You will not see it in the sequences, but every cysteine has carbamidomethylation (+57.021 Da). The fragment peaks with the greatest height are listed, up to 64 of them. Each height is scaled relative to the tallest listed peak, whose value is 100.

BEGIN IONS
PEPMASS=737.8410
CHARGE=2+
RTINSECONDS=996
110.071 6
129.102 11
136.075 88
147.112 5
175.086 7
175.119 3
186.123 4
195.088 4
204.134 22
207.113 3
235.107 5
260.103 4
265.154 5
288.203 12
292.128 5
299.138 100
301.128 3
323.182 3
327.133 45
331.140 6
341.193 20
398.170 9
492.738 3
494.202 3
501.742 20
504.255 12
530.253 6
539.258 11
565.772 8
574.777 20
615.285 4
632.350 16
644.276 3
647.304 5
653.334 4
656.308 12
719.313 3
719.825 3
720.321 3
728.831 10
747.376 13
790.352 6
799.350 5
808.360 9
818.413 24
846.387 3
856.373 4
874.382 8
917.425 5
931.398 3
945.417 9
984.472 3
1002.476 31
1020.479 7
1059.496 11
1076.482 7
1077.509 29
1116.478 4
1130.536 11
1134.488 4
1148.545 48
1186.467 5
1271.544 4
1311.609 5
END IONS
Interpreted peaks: y(1) at 147.11, y(2) at 204.13, y(3) at 341.19, y(4) at 504.26, y(5) at 632.35, y(6) at 747.38, y(7) at 818.41, y(8) at 1020.48, y(9) at 1077.51, y(9)++ at 539.26, y(10) at 1148.55, y(10)++ at 574.78, y(11) at 1311.61, y(11)++ at 656.31, b(2) at 327.13, b(3) at 398.17, b(9) at 1134.49, b(10) at 1271.54, y(1)-H2O at 129.10, y(2)-H2O at 186.12, y(3)-H2O at 323.18, y(8)-H2O at 1002.48, y(8)-H2O++ at 501.74, y(9)-H2O at 1059.50, y(9)-H2O++ at 530.25, y(10)-H2O at 1130.54, y(10)-H2O++ at 565.77, y(11)-H2O++ at 647.30, b(9)-H2O at 1116.48, a(2) at 299.14, precursor-H2O++ at 728.83, internal-HG at 195.09, internal-YA-CO at 207.11, internal-YA at 235.11, internal-GW[+15.9949] at 260.10, internal-YAG at 292.13, internal-YH at 301.13, internal-AGW[+15.9949] at 331.14, internal-YAGW[+15.9949] at 494.20, imm. H at 110.07, imm. Y at 136.08
Possible peptides:
* YYAGW[+15.9949]ADKYHGK	0.90
PTMs: oxidation on W5; Formula: C70H91N17O19; Calculated mass: 1473.6677 Da; Bond coverage: 11 of 11; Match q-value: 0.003; Protein match: Aldehyde dehydrogenase, mitochondrial (ALDH2, P05091); Position in protein: 148-159; Protein's organism: Homo sapiens

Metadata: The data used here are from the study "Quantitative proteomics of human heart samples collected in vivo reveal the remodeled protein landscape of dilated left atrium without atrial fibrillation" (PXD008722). The material is from Homo sapiens. Sample conditions: material: right atrium biopsy; clinical group: mitral valve regurgitation; fraction: 2. Protease used: trypsin. The instrument in this experiment was Q Exactive; ions were fragmented by HCD.